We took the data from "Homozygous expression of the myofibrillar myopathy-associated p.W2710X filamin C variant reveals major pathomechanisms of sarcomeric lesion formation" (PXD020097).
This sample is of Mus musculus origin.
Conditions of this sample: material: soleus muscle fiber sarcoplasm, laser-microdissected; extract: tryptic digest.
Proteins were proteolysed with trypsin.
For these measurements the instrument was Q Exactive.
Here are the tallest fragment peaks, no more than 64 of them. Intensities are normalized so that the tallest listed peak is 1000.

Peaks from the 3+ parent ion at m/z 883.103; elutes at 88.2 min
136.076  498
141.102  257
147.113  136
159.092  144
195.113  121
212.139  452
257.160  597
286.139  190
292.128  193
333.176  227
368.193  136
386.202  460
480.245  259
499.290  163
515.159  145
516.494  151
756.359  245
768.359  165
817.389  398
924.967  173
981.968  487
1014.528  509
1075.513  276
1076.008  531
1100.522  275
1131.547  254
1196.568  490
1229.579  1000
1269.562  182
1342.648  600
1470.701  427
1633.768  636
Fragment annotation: y1 +K = 147.113; y3 +GE = 333.176; y4 +F = 480.245; y6 +FE = 756.359; y9 +TDK = 1100.522; y11 +LE = 1342.648; y12 +Q = 1470.701; y13 +Y = 1633.768; y13(2+) = 817.389; y16(2+) +DTL = 981.968; y18(2+) +LW = 1131.547; b2 +[Carbamidomethyl]-AK = 257.160; b3 +E = 386.202; b4 +L = 499.290; b8 = 1014.528; b3-H2O = 368.193; b17-H2O(2+) = 1075.513; b17-NH3(2+) = 1076.008; int. YQ = 292.128; Y immonium = 136.076; W immonium = 159.092
Proposed peptide: [Carbamidomethyl]-AKELWDTLYQLETDKFEFGEK
Chance of being right: 0.65
Next best: AK[Carbamidomethyl]ELWDTLYQLETDKFEFGEK (0.05); other (0.30)
Localization is not certain.
Measured neutral mass: 2646.287 Da